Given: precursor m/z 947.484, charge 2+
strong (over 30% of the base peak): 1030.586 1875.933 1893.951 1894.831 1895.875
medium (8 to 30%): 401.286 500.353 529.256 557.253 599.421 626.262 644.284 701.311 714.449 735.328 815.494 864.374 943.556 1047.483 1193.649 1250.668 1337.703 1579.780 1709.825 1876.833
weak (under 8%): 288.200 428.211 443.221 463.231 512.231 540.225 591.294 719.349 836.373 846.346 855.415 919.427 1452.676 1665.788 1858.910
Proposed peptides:
1. ALENESGYSQTDVVLLR - 99%
Modified residues: none
Elemental formula: C81H132N22O30
Calculated monoisotopic mass: 1892.9480 Da
Cleavages seen: 13 of 16
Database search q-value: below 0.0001
Order not shown by the fragments: A1-L2, E3-N4, L16-R17
Peaks accounted for: {"y2": 288.200, "y3": 401.286, "y4": 500.353, "y5": 599.421, "y6": 714.449, "y7": 815.494, "y8": 943.556, "y9": 1030.586, "y10": 1193.649, "y11": 1250.668, "y12": 1337.703, "y15": 1709.825, "y15(2+)": 855.415, "b4": 428.211, "b5": 557.253, "b6": 644.284, "b7": 701.311, "b8": 864.374, "b5-NH3": 540.225, "a5": 529.256, "a8": 836.373, "precursor": 1893.951}
Looks chimeric with: TQNVYELQEAGAQGVC[Carbamidomethyl]K (2+), giving b4 443.221, y4 463.231, y5 591.294, y7 719.349, b6 735.328, y9 919.427, y10 1047.483, y13 1452.676, y15 1665.788

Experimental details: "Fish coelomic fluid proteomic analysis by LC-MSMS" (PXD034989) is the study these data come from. Cleaved with trypsin. Mass spectrometer: timsTOF Pro.